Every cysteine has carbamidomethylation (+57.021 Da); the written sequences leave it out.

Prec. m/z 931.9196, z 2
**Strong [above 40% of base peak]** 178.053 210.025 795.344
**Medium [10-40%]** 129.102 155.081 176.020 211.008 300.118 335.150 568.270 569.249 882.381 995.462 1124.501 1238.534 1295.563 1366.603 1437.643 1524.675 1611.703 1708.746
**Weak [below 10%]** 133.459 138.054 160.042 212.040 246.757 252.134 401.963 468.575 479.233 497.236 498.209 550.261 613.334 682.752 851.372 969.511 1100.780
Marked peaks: b2 at 155.081, b3 at 252.134, y2 at 335.150, b6 at 497.236, y3 at 498.209, b7-H2O at 550.261, b7 at 568.270, y4 at 569.249, y6 at 795.344, y7 at 882.381, y8 at 995.462, y9 at 1124.501, y10 at 1238.534, y11 at 1295.563, y12 at 1366.603, y13 at 1437.643, y14 at 1524.675, y15 at 1611.703, y16 at 1708.746
First choice: GPPSSAAGNELSPEAYCR
Assignment confidence: firm, 99%
Elemental formula: C77H119N23O29S; Calculated mass: 1861.8265 Da; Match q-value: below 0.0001; Neutral mass: 1861.825 Da

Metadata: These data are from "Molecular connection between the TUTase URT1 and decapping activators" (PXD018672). The biological material was derived from Arabidopsis thaliana. The proteins had been digested by trypsin.